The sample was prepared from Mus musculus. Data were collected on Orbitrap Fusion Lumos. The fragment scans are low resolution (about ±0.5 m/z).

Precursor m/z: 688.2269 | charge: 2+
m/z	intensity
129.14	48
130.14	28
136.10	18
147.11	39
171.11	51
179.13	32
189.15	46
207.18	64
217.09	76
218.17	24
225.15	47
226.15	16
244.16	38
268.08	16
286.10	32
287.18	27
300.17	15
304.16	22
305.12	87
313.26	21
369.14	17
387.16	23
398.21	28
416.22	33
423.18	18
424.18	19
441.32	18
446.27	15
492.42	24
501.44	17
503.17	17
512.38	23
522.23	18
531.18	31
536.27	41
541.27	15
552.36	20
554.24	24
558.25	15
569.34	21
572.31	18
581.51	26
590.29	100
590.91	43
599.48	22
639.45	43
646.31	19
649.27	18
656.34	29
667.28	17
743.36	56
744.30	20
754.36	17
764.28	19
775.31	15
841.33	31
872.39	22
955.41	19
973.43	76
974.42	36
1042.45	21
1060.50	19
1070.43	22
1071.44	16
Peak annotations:
y1-18: 129.14
y1: 147.11
b2-98: 207.18
b3-98: 304.16
b2: 305.12
y4-98: 416.22
b4: 503.17
y9^2: 536.27
parent-98^2: 639.45
y6-98: 646.31
b6-98: 649.27
b7-98: 764.28
y7-98: 775.31
y9-98: 973.43
y8: 974.42
b9-98: 1060.50
Assignment: HS[Phospho]PTEDDES[Phospho]AK
Estimated confidence: 0.99
Runners-up: none
Matched intensity: 31% | Order not fixed by the main ion series: H1-S2, E5-A10